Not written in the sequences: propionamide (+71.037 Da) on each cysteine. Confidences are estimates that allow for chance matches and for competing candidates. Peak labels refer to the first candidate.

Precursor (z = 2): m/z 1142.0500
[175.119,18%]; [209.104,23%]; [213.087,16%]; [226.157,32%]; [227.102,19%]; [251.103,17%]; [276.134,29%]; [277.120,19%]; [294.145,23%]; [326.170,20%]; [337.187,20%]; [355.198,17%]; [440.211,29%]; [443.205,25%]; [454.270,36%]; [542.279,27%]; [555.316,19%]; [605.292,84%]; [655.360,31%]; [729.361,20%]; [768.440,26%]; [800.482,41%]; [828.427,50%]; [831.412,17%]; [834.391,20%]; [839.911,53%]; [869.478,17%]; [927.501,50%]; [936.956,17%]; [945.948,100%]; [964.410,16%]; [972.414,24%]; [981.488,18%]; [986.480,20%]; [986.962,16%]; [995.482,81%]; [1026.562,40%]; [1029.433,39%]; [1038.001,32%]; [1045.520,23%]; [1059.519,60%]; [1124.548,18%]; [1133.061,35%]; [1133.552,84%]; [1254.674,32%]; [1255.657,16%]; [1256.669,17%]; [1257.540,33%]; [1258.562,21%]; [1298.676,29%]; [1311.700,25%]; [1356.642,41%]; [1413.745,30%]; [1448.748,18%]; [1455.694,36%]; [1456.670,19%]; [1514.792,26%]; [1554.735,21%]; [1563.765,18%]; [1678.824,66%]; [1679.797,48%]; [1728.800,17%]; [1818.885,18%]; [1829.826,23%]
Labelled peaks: y2 294.145, y5 605.292, y8 972.414, y9 1029.433, y11 1257.540, y13 1455.694, y14 1554.735, y15 1728.800, y16 1829.826, b2 226.157, b3 355.198, b4 454.270, b5 555.316, b6 729.361, b7 828.427, b8 927.501, b9 1026.562, b11 1254.674, b12 1311.700, b13 1448.748, b14 1563.765, b15 1678.824, b15^2 839.911, b17^2 945.948, b18^2 995.482, b19^2 1059.519, y2-H2O 276.134, y2-NH3 277.120, b3-H2O 337.187, b10-NH3 1124.548, b15-NH3^2 831.412, b17-H2O^2 936.956, b18-H2O^2 986.480, b18-NH3^2 986.962, parent-H2O^2 1133.061, parent-NH3^2 1133.552, internal DP 213.087, internal PE 227.102, internal PEV 326.170
Top candidate: KPEVTCVVVDLGHDDPDVQF, probability 0.99
Formula: C100H155N25O34S | Theoretical neutral mass: 2282.0889 Da | Share of listed intensity explained: 68% | Cleavages seen: 16 of 19 | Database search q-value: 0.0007 | Specificity: one end was not made by the enzyme | Stretches of unproven order: K1-P2, D10-L11, P16-D17

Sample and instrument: The protease used was trypsin. Note that the data were acquired on Orbitrap Exploris 240 with HCD fragmentation.